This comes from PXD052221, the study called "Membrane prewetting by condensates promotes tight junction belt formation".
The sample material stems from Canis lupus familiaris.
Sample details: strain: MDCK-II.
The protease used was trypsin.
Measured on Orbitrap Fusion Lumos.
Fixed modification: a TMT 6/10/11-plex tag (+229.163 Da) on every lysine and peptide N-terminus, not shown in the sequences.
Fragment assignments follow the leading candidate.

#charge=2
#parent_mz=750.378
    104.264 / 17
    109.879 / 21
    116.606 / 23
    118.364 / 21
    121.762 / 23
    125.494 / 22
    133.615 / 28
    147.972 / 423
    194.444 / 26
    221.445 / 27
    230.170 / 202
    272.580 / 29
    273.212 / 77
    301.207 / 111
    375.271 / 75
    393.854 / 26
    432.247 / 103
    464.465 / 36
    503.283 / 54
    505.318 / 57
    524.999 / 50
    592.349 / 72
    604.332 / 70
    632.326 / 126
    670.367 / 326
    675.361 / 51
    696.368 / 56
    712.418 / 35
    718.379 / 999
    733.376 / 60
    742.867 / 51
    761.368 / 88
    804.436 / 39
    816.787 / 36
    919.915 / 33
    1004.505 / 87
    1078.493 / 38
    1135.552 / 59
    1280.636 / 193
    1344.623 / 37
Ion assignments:
230.170,cleaved tag
273.212,a1+
301.207,b1+
432.247,b2+
503.283,b3+
505.318,y2+
592.349,y3+
604.332,a4+
632.326,b4+
718.379,precursor-CH4SO++
733.376,a5+
761.368,b5+
1004.505,y7-CH4SO+
1135.552,y8-CH4SO+
Call: AMAEEM(ox)SEK, 0.99
Modified residues: oxidation on M6
Molecular formula: C56[13C]8H108N12[15N]2O22S2
Calculated mass: 1498.7413 Da
Bonds covered: 7 of 8
Organism: Canis lupus
Order taken from the database: E8-K9